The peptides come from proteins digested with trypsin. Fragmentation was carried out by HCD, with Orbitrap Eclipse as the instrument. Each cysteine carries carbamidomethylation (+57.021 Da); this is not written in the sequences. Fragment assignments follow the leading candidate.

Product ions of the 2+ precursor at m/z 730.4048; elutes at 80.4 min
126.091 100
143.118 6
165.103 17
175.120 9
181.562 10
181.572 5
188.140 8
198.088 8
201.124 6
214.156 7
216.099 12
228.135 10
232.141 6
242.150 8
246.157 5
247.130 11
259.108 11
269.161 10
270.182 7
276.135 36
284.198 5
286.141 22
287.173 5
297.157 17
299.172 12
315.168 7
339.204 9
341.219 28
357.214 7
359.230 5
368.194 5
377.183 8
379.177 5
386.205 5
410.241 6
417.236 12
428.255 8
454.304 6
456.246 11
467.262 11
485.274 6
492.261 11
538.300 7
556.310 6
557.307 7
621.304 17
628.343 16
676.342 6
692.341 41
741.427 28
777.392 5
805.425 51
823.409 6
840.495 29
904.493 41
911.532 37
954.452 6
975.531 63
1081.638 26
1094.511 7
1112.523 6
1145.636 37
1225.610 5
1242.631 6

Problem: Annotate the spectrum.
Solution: 126.09 is Imm-K(ac)-NH3; 143.12 is Imm-K(ac); 175.12 is y1; 198.09 is b3-H2O; 216.10 is b3; 232.14 is y2; 284.20 is int AVL; 287.17 is a4; 297.16 is b4-H2O; 315.17 is b4; 339.20 is int SVK[Acetyl]-H2O; 341.22 is int VK[Acetyl]A; 357.21 is int SVK[Acetyl]; 379.18 is y3; 428.26 is int ASVK[Acetyl]; 454.30 is int K[Acetyl]AVL; 467.26 is b5-H2O; 485.27 is b5; 492.26 is y4; 538.30 is b6-H2O; 556.31 is b6; 557.31 is y5-CH4SO; 621.30 is y5; 628.34 is y6-CH4SO; 692.34 is y6; 741.43 is y7-CH4SO; 805.43 is y7; 840.50 is y8-CH4SO; 904.49 is y8; 911.53 is y9-CH4SO; 975.53 is y9; 1081.64 is b11; 1145.64 is y10

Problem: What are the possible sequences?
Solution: GASVK[Acetyl]AVLAELM[Oxidation]GR, very strong, 99%

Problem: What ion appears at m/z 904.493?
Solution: m/z 904.493 is identified as y8, representing the last 8 residues (VLAELMGR), charge 1+.